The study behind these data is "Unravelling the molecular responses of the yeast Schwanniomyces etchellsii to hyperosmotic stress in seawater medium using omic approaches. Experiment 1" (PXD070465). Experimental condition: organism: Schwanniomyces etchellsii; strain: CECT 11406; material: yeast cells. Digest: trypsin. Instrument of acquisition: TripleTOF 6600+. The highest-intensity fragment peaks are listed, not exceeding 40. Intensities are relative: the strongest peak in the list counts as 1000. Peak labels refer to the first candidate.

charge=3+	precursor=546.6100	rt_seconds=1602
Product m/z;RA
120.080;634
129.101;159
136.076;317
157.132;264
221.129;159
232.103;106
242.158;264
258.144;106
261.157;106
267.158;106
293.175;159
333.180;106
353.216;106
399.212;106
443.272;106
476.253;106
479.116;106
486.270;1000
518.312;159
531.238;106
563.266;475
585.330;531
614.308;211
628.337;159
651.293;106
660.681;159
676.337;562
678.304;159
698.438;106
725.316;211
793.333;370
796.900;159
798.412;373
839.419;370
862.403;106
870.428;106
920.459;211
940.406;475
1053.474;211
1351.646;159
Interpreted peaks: Imm-F (120.08), y1-H2O (129.10), y2-NH3 (258.14), y5^2+ (293.18), y4 (486.27), b5 (531.24), y5 (585.33), b6 (678.30), b7 (793.33), b8 (940.41), b9 (1053.47)
Best hit: LQSSDFDFIVPNQK
Confidence: 0.90
Other candidates: none close
Modifications: none | Chemical formula: C74H112N18O24 | Intensity explained: 41% | Backbone bonds with an ion: 6 of 13 | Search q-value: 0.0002 | Observed mass: 1636.808 Da | Order not shown by the fragments: L1-D5, P11-K14